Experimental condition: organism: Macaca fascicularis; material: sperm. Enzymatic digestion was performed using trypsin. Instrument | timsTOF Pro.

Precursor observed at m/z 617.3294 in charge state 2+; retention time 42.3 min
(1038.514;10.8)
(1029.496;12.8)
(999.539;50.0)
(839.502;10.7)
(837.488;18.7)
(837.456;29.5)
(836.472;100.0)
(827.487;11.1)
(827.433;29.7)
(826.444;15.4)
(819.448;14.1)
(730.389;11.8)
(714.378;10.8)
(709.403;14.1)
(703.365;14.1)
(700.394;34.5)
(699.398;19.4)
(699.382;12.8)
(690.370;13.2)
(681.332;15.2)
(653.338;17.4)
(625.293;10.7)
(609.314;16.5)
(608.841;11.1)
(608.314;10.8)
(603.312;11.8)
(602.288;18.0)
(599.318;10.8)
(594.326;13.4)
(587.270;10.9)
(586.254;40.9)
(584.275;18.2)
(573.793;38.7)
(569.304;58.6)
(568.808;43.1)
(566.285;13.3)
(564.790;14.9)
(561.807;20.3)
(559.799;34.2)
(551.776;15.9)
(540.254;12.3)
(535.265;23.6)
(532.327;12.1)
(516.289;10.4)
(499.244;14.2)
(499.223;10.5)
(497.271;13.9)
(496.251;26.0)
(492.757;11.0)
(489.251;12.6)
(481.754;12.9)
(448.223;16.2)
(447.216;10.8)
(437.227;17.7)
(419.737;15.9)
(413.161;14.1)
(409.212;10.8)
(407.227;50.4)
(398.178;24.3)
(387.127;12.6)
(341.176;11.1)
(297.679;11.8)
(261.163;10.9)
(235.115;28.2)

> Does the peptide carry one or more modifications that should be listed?
No, nothing to report.

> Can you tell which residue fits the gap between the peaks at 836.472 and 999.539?
The difference is 163.067, which corresponds to tyrosine (Y), residue mass 163.063.

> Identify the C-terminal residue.
Residue: lysine (K).

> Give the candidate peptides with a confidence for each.
PHYTSLKPYK
ID confidence: 99%

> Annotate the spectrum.
b2 = 235.115; b3 = 398.178; y3 = 407.227; b4 = 499.223; b9-H2O²⁺ = 535.265; y9-H2O²⁺ = 559.799; y9²⁺ = 568.808; y9²⁺ M+1 = 569.304; b5 = 586.254; prec-H2O²⁺ = 608.314; b6-H2O = 681.332; y7-NH3 = 819.448; b7 = 827.433; y7 = 836.472; y8 = 999.539

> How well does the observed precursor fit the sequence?
Using the theoretical m/z of 617.3350, one obtains an error of -9.0 ppm.